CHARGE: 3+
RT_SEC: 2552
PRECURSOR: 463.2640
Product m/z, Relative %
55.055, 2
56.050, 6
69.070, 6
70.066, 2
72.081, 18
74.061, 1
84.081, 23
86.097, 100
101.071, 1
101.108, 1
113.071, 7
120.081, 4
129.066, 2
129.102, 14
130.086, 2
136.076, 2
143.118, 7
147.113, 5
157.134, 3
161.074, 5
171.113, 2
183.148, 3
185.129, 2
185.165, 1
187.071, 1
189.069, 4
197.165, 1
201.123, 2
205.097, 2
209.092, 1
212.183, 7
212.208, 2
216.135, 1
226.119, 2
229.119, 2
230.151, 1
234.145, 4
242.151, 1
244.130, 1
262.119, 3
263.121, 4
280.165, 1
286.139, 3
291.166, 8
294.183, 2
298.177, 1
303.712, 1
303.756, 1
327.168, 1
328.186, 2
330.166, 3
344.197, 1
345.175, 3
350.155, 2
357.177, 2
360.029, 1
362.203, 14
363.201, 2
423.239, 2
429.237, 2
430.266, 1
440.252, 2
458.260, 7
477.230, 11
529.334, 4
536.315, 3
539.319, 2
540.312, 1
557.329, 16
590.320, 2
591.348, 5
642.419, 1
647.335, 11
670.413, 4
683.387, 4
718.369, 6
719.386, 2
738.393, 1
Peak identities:
y1	147.113
y1(2+)	74.061
y2	234.145
y3	291.166
y4	362.203
y5	477.230
y6	590.320
y7	647.335
y8	718.369
b2	230.151
b3	345.175
b4	458.260
b5	557.329
b6	670.413
y1-H2O	129.102
y1-NH3	130.086
y2-H2O	216.135
y4-H2O	344.197
b3-H2O	327.168
b4-H2O	440.252
b5-H2O	539.319
a1	101.108
a4	430.266
a5	529.334
a6	642.419
int. AG-CO	101.071
int. AG	129.066
int. GI-CO	143.118
int. IA-CO	157.134
int. GI	171.113
int. IA	185.129
int. DA	187.071
int. DL-CO	201.123
int. DL	229.119
int. IAG	242.151
int. GID	286.139
int. DLV	328.186
int. TDL	330.166
int. AGID	357.177
int. TDLV	429.237
imm(V)	72.081
imm(K-NH3)	84.081
imm(L/I)	86.097
Candidate peptides:
  KTDLVIAGIDAGSK, confident, 99%
Monoisotopic mass: 1386.7718 Da
Mass error: -1.2 ppm
Share of listed intensity explained: 76%
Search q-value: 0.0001
Taxon: Fructobacillus tropaeoli
Observed mass: 1386.770 Da
Order not fixed by the main ion series: K1-T2

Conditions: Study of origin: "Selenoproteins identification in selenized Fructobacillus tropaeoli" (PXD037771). organism=Fructobacillus tropaeoli. Sample conditions: strain: CRL 2034; material: cell-free extract; medium: MRSf; time: 24 h growth; extract: size-exclusion chromatography selenium peak fraction, trypsin digest. Cleaved with trypsin. Acquired on Q Exactive HF with HCD.